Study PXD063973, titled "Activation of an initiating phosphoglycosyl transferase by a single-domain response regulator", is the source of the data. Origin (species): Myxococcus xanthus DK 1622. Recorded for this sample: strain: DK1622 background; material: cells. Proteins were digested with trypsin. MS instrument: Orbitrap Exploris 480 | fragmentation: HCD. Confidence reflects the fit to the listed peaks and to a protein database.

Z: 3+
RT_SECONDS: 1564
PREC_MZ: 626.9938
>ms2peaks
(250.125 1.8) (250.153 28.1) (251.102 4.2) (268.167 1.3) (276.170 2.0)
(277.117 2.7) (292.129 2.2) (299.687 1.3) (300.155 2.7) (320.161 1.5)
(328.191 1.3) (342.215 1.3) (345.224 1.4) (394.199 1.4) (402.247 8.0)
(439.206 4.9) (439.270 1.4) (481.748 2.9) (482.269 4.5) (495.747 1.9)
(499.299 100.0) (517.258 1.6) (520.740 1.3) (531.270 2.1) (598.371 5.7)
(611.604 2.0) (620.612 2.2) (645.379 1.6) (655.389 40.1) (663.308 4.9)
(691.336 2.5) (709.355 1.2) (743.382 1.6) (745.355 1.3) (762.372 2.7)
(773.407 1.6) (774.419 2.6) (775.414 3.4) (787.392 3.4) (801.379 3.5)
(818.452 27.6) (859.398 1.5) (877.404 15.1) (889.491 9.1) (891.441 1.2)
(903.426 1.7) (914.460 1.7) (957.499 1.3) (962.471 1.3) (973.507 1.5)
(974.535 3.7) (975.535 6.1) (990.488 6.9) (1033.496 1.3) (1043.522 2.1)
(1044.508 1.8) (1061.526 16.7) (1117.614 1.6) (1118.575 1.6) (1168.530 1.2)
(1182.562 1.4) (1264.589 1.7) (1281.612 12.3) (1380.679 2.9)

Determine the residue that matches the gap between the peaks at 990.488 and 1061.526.
The separation is 71.038, consistent with alanine (A) at residue mass 71.037.

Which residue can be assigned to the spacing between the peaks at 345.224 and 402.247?
The residue matching the gap of 57.023 is glycine (G), residue mass 57.021.

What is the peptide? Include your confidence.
{"FKGSNEVDLAYGVPGLGR": "high, 99%"}

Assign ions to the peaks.
m/z 250.153: y5^2
m/z 268.167: internal PGL
m/z 276.170: b2
m/z 292.129: internal AYG
m/z 299.687: y6^2
m/z 300.155: internal DLA
m/z 320.161: internal YGV
m/z 345.224: y3
m/z 402.247: y4
m/z 439.206: b8^2
m/z 482.269: y5-17
m/z 495.747: b9^2
m/z 499.299: y5
m/z 531.270: b10^2
m/z 598.371: y6
m/z 655.389: y7
m/z 663.308: b6
m/z 745.355: b7-17
m/z 762.372: b7
m/z 818.452: y8
m/z 859.398: b8-18
m/z 877.404: b8
m/z 889.491: y9
m/z 990.488: b9
m/z 1043.522: b10-18
m/z 1044.508: b10-17
m/z 1061.526: b10
m/z 1264.589: b12-17
m/z 1281.612: b12
m/z 1380.679: b13

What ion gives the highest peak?
m/z: 499.299 | Ion: y5 | Description: the last 5 residues (PGLGR), charge 1+

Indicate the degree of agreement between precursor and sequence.
The computed m/z is 626.9951; the error is therefore -2.1 ppm.

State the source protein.
Twitching mobility protein (pilT, Q1DAU3), residues 87 to 104.

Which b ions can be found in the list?
b2, b6, b7, b8, b9, b10, b12 and b13.